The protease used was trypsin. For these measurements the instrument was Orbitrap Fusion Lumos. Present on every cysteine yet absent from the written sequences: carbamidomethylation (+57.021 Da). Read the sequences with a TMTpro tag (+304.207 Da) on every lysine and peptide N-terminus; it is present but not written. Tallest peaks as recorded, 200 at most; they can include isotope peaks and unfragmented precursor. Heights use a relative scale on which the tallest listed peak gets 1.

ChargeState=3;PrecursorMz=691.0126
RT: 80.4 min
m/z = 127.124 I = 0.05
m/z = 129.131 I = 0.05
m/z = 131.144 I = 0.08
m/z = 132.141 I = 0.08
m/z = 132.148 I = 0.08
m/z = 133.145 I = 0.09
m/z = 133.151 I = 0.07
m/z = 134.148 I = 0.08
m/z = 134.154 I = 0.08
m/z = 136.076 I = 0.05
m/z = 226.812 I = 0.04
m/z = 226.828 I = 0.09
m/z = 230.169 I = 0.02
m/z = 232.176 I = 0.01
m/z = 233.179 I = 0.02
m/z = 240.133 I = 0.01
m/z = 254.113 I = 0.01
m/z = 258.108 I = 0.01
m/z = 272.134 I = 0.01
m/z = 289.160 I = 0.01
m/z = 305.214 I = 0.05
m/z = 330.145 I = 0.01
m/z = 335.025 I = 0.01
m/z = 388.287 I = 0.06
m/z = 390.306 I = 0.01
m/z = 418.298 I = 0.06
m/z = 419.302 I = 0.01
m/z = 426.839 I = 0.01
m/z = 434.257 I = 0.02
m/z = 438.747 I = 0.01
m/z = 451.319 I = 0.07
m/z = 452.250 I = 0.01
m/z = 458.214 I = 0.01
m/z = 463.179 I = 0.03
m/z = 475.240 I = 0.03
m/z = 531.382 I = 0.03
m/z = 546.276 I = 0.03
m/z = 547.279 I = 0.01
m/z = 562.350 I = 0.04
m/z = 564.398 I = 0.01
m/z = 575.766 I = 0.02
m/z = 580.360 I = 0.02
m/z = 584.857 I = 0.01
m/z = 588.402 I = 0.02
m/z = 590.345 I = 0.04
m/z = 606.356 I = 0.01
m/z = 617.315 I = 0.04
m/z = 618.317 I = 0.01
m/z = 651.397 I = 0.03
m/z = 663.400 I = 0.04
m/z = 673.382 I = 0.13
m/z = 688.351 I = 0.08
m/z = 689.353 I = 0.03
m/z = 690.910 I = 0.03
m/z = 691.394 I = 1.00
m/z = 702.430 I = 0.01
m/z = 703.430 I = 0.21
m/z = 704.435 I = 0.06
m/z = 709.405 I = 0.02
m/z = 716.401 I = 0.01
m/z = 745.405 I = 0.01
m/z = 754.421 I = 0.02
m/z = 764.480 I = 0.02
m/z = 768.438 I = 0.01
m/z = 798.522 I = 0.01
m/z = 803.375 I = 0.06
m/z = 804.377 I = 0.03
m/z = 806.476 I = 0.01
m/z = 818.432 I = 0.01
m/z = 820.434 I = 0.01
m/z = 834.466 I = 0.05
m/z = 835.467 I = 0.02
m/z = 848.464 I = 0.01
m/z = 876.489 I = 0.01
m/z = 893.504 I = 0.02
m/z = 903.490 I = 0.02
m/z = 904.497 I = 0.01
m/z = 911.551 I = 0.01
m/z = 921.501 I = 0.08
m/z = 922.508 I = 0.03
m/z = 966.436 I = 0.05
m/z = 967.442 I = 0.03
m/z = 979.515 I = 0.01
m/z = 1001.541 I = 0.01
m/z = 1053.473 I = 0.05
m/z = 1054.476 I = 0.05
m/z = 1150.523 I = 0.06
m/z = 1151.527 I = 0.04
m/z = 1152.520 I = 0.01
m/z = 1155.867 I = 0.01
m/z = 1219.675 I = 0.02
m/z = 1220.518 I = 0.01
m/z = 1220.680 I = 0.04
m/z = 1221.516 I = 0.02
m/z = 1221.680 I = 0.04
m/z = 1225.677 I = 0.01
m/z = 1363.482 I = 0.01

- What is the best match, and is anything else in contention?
  LLGDMSPSYDAAAWNR
Posterior probability: 99%

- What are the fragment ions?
  127.124: tag reporter; 129.131: tag reporter; 131.144: tag reporter; 132.141: tag reporter; 132.148: tag reporter; 133.145: tag reporter; 133.151: tag reporter; 134.148: tag reporter; 134.154: tag reporter; 136.076: Y immonium; 258.108: DAA internal; 272.134: y(2)-NH3; 289.160: y(2); 305.214: cleaved tag; 390.306: a(1); 418.298: b(1); 419.302: b(1) M+1; 458.214: y(3)-NH3; 463.179: PSYD internal; 475.240: y(3); 531.382: b(2); 546.276: y(4); 547.279: y(4) M+1; 575.766: y(10)²⁺; 588.402: b(3); 617.315: y(5); 618.317: y(5) M+1; 688.351: y(6); 689.353: y(6) M+1; 703.430: b(4); 704.435: b(4) M+1; 803.375: y(7); 804.377: y(7) M+1; 806.476: a(5); 834.466: b(5); 835.467: b(5) M+1; 893.504: a(6); 903.490: b(6)-H2O; 904.497: b(6)-H2O M+1; 921.501: b(6); 922.508: b(6) M+1; 966.436: y(8); 967.442: y(8) M+1; 1053.473: y(9); 1054.476: y(9) M+1; 1150.523: y(10); 1151.527: y(10) M+1

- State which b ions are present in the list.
  b1, b2, b3, b4, b5 and b6.

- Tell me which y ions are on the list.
  y2, y3, y4, y5, y6, y7, y8, y9 and y10.

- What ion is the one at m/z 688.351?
  Peak m/z 688.351 -> y(6): the last 6 residues (AAAWNR), charge 1+.

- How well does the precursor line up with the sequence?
  The theoretical value, m/z 691.0128, yields a relative error of -0.3 ppm.